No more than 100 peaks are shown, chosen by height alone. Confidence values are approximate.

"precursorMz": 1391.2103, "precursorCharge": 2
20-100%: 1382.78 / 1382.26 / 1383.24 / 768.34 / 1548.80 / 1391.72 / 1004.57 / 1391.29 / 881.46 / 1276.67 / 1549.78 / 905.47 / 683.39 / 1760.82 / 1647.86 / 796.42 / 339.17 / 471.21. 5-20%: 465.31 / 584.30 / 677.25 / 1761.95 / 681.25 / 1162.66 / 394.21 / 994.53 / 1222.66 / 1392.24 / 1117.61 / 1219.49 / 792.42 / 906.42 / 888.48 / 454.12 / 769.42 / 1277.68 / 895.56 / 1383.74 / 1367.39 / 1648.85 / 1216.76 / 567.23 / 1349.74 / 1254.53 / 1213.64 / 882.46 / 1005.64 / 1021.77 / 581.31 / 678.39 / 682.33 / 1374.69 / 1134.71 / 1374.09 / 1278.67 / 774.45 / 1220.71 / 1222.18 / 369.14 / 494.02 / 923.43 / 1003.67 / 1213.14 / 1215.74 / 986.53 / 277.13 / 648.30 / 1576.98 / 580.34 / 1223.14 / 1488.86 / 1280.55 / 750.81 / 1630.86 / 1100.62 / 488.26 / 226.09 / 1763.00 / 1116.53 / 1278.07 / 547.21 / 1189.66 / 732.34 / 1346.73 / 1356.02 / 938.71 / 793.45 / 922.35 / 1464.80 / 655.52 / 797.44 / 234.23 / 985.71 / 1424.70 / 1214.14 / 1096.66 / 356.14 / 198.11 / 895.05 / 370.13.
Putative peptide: QPLPSNGDLVIVSNAGGPAIISTDAC(cam)SK
Match probability: 99%
Modifications: carbamidomethylation on C26; Molecular formula: C118H197N33O42S; Matched intensity: 50%; Source protein: 4-hydroxybutyrate--CoA ligase [ADP-forming] (Nmar_0206, A9A1Y1); Protein positions: 295-322; Taxon: Nitrosopumilus maritimus; Measured neutral mass: 2780.406 Da; Residues whose order the peaks leave open: Q1-P2, P4-V10, S13-A15, P18-A19, S27-K28
Assigned peaks: a2 = 198.11; b2 = 226.09; y2 = 234.23; b3 = 339.17; y3 = 394.21; y4 = 465.31; y5 = 580.34; b7-17 = 677.25; b7-17 isotope = 678.39; y6 = 681.25; y7 = 768.34; y7 isotope = 769.42; b8-17 = 792.42; b8-17 isotope = 793.45; y8 = 881.46; y8 isotope = 882.46; b9-17 = 905.47; b9-17 isotope = 906.42; y9 = 994.53; b10-18 = 1003.67; b10-17 = 1004.57; b10-17 isotope = 1005.64; b11-18 = 1116.53; b11-17 = 1117.61; b11 = 1134.71; y11 = 1162.66; y25-18^2+ = 1213.14; b12-18 = 1215.74; b12-17 = 1216.76; y25^2+ = 1222.18; y13 = 1276.67; y13 isotope = 1277.68; p-18^2+ = 1382.26; b15-17 = 1488.86; y16 = 1548.80; y16 isotope = 1549.78; y17-17 = 1630.86; y17 = 1647.86; y17 isotope = 1648.85; y18 = 1760.82; y18 isotope = 1761.95

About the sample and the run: The sample is from Nitrosopumilus maritimus SCM1. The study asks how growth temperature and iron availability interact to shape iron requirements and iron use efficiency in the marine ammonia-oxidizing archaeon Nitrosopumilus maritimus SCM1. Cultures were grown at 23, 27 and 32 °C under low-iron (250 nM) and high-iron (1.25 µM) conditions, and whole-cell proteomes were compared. Conditions of this sample: strain: SCM1; material: whole cells; medium: trace metal clean medium with 1 mM ammonia. Enzyme: trypsin. Instrument for these spectra: Orbitrap Fusion. MS2 resolution: low (0.5 m/z tolerance).